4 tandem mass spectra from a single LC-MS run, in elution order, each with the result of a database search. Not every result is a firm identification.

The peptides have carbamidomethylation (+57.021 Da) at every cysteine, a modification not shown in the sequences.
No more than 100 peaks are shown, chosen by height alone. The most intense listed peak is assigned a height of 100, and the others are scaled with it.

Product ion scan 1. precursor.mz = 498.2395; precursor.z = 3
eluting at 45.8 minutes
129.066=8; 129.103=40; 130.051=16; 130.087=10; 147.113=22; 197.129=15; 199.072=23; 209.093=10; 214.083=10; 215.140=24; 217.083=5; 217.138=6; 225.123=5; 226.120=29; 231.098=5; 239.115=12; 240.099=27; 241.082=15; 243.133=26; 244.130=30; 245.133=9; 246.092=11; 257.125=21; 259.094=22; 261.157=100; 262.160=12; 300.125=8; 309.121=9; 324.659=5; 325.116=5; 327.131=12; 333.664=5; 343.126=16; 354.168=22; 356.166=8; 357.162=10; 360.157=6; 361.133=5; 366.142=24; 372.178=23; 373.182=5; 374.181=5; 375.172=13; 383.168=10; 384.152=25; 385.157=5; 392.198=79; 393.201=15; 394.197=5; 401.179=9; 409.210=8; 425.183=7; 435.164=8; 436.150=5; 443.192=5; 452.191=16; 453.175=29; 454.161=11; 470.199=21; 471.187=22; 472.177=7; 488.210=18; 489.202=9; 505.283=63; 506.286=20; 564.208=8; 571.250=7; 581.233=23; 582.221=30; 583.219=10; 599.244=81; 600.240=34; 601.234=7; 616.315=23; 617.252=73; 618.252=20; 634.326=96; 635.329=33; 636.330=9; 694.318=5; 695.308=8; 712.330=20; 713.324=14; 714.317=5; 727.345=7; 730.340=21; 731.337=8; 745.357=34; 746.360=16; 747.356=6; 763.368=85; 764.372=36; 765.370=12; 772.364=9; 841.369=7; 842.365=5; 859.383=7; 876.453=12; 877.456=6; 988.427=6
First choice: QQSGSELEELMNK 0.99
PTMs: none
Assignments: y1-H2O = 129.103, y1-NH3 = 130.087, y1 = 147.113, int SE-H2O = 199.072, int EL-CO = 215.140, int SE = 217.083, int LM-CO = 217.138, int EL-H2O = 225.123, int EE-CO = 231.098, b2-H2O = 239.115, b2-NH3 = 240.099, int EE-H2O = 241.082, int EL = 243.133, y2-NH3 = 244.130, int LM = 245.133, int MN = 246.092, b2 = 257.125, int EE = 259.094, y2 = 261.157, y2 isotope = 262.160, b3-NH3 = 327.131, int ELE-H2O = 354.168, int ELE = 372.178, a4 = 373.182, y3-NH3 = 375.172, b4-H2O = 383.168, b4-NH3 = 384.152, b4-NH3 isotope = 385.157, y3 = 392.198, y3 isotope = 393.201, b4 = 401.179, b5-H2O = 470.199, b5-NH3 = 471.187, b5 = 488.210, y4 = 505.283, y4 isotope = 506.286, b6-H2O = 599.244, y5-H2O = 616.315, b6 = 617.252, b6 isotope = 618.252, y5 = 634.326, y5 isotope = 635.329, y5 2nd isotope = 636.330, b7-H2O = 712.330, b7 = 730.340, b7 isotope = 731.337, y6-H2O = 745.357, y6-H2O isotope = 746.360, y6 = 763.368, y6 isotope = 764.372, y6 2nd isotope = 765.370, b8-H2O = 841.369, b8-H2O isotope = 842.365, b8 = 859.383, y7 = 876.453, y7 isotope = 877.456, b9 = 988.427

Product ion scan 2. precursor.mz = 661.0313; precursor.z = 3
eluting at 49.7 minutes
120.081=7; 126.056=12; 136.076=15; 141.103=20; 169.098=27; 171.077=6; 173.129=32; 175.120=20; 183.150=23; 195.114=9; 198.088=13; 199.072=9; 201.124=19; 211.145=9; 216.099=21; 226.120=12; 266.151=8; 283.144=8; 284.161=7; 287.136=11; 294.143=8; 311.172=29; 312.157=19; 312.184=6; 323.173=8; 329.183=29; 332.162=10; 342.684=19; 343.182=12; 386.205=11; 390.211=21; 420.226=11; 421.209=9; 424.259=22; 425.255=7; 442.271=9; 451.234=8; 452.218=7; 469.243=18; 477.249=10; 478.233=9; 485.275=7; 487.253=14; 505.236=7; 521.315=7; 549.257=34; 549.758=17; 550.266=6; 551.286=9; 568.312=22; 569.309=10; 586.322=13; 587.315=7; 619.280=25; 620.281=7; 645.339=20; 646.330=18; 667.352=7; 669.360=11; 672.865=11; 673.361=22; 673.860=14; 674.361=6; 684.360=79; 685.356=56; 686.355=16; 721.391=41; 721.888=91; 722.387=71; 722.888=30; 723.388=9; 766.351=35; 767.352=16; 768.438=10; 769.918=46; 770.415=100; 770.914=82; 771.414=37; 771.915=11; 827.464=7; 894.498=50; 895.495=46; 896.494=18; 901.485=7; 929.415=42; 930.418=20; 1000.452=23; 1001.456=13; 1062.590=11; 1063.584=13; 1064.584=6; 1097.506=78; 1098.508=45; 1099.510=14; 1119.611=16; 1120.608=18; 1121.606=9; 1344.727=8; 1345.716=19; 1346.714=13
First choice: QSILPPPQ[Deamidated]GPAPIPFQHR 0.99
PTMs: deamidation on Q8
Assignments: imm(F) = 120.081, int PA-CO = 141.103, int PA = 169.098, int SI-CO = 173.129, y1 = 175.120, int LP-CO = 183.150, int PP = 195.114, b2-H2O = 198.088, b2-NH3 = 199.072, int SI = 201.124, int LP = 211.145, b2 = 216.099, int GPA = 226.120, int PAP = 266.151, b3-H2O = 311.172, b3-NH3 = 312.157, y2 = 312.184, int GPAP = 323.173, b3 = 329.183, y5^2+ = 342.684, int PPPQ[Deamidated] = 421.209, b4-H2O = 424.259, b4 = 442.271, int PQ[Deamidated]GPA = 452.218, int PPPQ[Deamidated]G = 478.233, b5-H2O = 521.315, y4 = 587.315, y12^2+ = 673.361, y12^2+ isotope = 673.860, y12^2+ 2nd isotope = 674.361, y5 = 684.360, y13^2+ = 721.888, y13^2+ isotope = 722.387, y13^2+ 2nd isotope = 722.888, y13^2+ 3rd isotope = 723.388, y14^2+ = 770.415, y14^2+ isotope = 770.914, y14^2+ 2nd isotope = 771.414, y14^2+ 3rd isotope = 771.915, y7 = 894.498, y7 isotope = 895.495, y7 2nd isotope = 896.494, b9-H2O = 901.485, y9 = 1062.590, y9 isotope = 1063.584, y9 2nd isotope = 1064.584, y10 = 1119.611, y10 isotope = 1120.608, y10 2nd isotope = 1121.606, y12 = 1345.716, y12 isotope = 1346.714

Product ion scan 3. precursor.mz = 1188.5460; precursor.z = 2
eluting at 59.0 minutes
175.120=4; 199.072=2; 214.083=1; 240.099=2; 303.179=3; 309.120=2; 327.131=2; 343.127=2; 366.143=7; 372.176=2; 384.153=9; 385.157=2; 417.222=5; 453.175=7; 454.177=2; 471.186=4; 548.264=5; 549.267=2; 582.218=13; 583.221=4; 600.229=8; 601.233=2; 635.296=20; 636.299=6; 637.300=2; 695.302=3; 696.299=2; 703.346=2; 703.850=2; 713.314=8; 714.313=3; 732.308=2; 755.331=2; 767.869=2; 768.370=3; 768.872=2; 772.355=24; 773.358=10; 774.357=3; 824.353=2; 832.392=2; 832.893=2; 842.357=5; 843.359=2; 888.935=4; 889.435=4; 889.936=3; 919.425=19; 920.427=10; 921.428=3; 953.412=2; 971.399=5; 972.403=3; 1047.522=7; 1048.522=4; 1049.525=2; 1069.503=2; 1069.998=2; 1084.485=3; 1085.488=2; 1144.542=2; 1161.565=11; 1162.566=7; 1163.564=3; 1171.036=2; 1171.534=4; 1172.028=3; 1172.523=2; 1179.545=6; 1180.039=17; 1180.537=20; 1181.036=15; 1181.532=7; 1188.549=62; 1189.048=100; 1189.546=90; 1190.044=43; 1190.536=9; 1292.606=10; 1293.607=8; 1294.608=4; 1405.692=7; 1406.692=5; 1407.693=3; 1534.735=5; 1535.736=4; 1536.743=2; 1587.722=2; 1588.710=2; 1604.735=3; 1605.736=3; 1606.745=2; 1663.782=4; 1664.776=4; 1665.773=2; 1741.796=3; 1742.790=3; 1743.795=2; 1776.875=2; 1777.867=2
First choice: [Gln->pyro-Glu]-QQSGSELEELMNKFHSMNQR 0.99
PTMs: cyclisation to pyroglutamate on the N-terminus
Assignments: y1 = 175.120, b2 = 240.099, y2 = 303.179, b3-H2O = 309.120, b3 = 327.131, b4-H2O = 366.143, int ELE = 372.176, b4 = 384.153, b4 isotope = 385.157, y3 = 417.222, b5-H2O = 453.175, b5-H2O isotope = 454.177, b5 = 471.186, y4 = 548.264, y4 isotope = 549.267, b6-H2O = 582.218, b6-H2O isotope = 583.221, b6 = 600.229, b6 isotope = 601.233, y5 = 635.296, y5 isotope = 636.299, y5 2nd isotope = 637.300, b7-H2O = 695.302, b7-H2O isotope = 696.299, y11^2+ = 703.346, y11^2+ isotope = 703.850, b7 = 713.314, b7 isotope = 714.313, y6-NH3 = 755.331, y12^2+ = 767.869, y12^2+ isotope = 768.370, y12^2+ 2nd isotope = 768.872, y6 = 772.355, y6 isotope = 773.358, y6 2nd isotope = 774.357, b8-H2O = 824.353, y13^2+ = 832.392, y13^2+ isotope = 832.893, b8 = 842.357, b8 isotope = 843.359, y14^2+ = 888.935, y14^2+ isotope = 889.435, y14^2+ 2nd isotope = 889.936, y7 = 919.425, y7 isotope = 920.427, y7 2nd isotope = 921.428, b9 = 971.399, b9 isotope = 972.403, y8 = 1047.522, y8 isotope = 1048.522, y8 2nd isotope = 1049.525, b10 = 1084.485, b10 isotope = 1085.488, y9-NH3 = 1144.542, y9 = 1161.565, y9 isotope = 1162.566, y9 2nd isotope = 1163.564, parent-H2O^2+ = 1179.545, parent-NH3^2+ = 1180.039, parent-NH3^2+ isotope = 1180.537, parent-NH3^2+ 2nd isotope = 1181.036, parent-NH3^2+ 3rd isotope = 1181.532, parent^2+ = 1188.549, parent^2+ isotope = 1189.048, parent^2+ 2nd isotope = 1189.546, parent^2+ 3rd isotope = 1190.044, y10 = 1292.606, y10 isotope = 1293.607, y10 2nd isotope = 1294.608, y11 = 1405.692, y11 isotope = 1406.692, y11 2nd isotope = 1407.693, y12 = 1534.735, y12 isotope = 1535.736, y12 2nd isotope = 1536.743, b14-NH3 = 1587.722, b14 = 1604.735, b14 isotope = 1605.736, b14 2nd isotope = 1606.745, y13 = 1663.782, y13 isotope = 1664.776, y13 2nd isotope = 1665.773, b15 = 1741.796, b15 isotope = 1742.790, b15 2nd isotope = 1743.795, y14 = 1776.875, y14 isotope = 1777.867

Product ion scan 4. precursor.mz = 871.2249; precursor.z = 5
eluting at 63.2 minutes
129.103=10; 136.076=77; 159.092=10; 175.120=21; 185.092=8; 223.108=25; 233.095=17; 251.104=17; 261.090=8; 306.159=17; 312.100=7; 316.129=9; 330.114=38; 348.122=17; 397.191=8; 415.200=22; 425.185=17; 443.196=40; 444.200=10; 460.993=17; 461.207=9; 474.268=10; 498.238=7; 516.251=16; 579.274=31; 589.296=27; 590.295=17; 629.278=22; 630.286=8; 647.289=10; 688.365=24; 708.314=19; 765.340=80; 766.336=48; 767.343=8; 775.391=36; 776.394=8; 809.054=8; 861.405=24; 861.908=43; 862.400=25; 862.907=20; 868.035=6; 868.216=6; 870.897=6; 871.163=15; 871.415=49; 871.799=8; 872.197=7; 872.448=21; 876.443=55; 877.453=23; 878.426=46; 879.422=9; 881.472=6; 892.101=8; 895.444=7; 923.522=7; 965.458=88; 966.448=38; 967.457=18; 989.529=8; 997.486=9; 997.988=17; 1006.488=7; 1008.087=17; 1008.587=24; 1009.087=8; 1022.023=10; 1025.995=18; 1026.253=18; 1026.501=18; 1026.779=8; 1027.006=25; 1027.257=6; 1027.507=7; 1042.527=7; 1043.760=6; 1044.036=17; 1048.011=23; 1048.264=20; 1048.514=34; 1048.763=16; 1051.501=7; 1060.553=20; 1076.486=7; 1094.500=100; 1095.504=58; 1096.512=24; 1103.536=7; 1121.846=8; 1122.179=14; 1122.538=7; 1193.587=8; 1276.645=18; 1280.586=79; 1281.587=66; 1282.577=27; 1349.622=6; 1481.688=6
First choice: YSNSNVIMHETSQYHVQHLATFIMDKSEAITSVDDAIR as its M+1 isotope 0.40 / YSNSNVIMHETSQ[Deamidated]YHVQHLATFIMDKSEAITSVDDAIR 0.15 / YSNSNVIMHETSQYHVQ[Deamidated]HLATFIMDKSEAITSVDDAIR 0.15 / YSN[Deamidated]SNVIMHETSQYHVQHLATFIMDKSEAITSVDDAIR 0.10
Assignments (first sequence): imm(Y) = 136.076, y1 = 175.120, a2 = 223.108, b2-H2O = 233.095, b2 = 251.104, b3-NH3 = 348.122, y4 = 474.268, y5 = 589.296, y5 isotope = 590.295, b6-H2O = 647.289, y6 = 688.365, y7 = 775.391, y7 isotope = 776.394, y8 = 876.443, y8 isotope = 877.453, y9 = 989.529, y18-NH3^2+ = 997.988, y10 = 1060.553, y12 = 1276.645
Another precursor seems to contribute: EMSLWESLGESWMR [z=2] - b2 = 261.090, y2 = 306.159, b4 = 461.207, y4 = 579.274, y5 = 708.314, y6 = 765.340, y7 = 878.426, y8 = 965.458, y9 = 1094.500

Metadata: The sample derives from Homo sapiens. Peptides were produced with trypsin as the protease. The method of fragmentation was HCD.